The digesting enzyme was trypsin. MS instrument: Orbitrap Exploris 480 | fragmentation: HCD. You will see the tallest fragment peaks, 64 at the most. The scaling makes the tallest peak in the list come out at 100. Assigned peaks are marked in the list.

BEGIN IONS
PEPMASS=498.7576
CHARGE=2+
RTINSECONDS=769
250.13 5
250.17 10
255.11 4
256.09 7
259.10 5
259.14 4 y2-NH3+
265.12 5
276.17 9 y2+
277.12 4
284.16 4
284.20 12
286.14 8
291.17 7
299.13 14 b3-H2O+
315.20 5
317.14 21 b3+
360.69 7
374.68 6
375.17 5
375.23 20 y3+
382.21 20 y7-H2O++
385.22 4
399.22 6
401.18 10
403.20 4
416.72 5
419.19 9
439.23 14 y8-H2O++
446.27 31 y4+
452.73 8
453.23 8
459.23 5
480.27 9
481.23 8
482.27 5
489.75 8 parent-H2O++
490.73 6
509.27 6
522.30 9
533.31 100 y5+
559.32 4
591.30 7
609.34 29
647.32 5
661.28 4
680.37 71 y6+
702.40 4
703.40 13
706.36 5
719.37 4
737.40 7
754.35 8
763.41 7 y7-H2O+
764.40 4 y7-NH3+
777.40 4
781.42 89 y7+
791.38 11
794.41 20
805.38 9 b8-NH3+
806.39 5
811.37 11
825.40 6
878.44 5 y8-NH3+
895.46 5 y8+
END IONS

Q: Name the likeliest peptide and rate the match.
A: TNTFSAVTR
Probability correct: 0.99
Another precursor seems to contribute: SDGQSFTVR [z=2] - y4+ 522.30, y5+ 609.34, y6+ 737.40, y7+ 794.41